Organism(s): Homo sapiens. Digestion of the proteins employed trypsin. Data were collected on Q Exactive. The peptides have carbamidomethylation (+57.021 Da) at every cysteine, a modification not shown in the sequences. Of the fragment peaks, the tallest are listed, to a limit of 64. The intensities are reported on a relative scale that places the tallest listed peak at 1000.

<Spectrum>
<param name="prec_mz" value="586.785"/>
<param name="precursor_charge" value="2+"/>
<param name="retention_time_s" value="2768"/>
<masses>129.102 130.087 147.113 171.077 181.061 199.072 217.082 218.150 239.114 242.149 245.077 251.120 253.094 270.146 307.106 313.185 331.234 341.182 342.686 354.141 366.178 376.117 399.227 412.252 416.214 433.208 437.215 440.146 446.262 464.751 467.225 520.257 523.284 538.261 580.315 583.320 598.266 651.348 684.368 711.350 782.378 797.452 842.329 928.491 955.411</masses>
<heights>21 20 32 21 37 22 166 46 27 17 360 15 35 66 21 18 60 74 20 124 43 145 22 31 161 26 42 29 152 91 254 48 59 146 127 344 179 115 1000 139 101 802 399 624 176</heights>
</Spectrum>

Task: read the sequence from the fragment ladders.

Given a precursor m/z of 586.785 and a charge of 2+, the neutral mass equals 1171.555 Da.

With water plus a proton (19.018) as the starting point, the y ladder from the C-terminus reads:
y1 147.113: +128.095 = K
y2 218.150: +71.037 = A
y3 331.234: +113.084 = L/I
y4 446.262: +115.028 = D
y5 583.320: +137.058 = H
y6 684.368: +101.048 = T
y7 797.452: +113.084 = L/I
y8 928.491: +131.039 = M
Spacing between the final y ion and MH+: 244.07 = a gap that fits D + E, or M(+15.99) + P (order open)

From a start of one proton (1.007), the b ions read from the N-terminal end:
b2 245.077: +244.070 = a gap that fits D + E, or M(+15.99) + P (order open)
b3 376.117: +131.040 = M
b 842.329: +466.212 = an open gap
b 955.411: +113.082 = L/I
Going from the last b ion to the whole peptide (MH+ minus water): 199.14 = a gap that fits A + K (order open)

That gives [gap 244.070]MLTHDLAK; these steps do not settle the rest. Read L as L or I.

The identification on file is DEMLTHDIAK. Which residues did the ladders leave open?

244.070 Da is DE, whose residues add up to 244.070.
The whole peptide comes to 1171.554 Da, against 1171.555 measured.

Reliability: 0.99
Assignments:
684.368 → y6
797.452 → y7
928.491 → y8
842.329 → b7
245.077 → b2
583.320 → y5
467.225 → int(LTHD)
955.411 → b8
217.082 → a2
446.262 → y4
376.117 → b3
354.141 → int(THD)
464.751 → y8²⁺
331.234 → y3
218.150 → y2
366.178 → int(HDI)
437.215 → int(HDIA)
253.094 → int(HD)
147.113 → y1
239.114 → int(TH)
399.227 → y7²⁺
129.102 → y1-H2O
342.686 → y6²⁺
130.087 → y1-NH3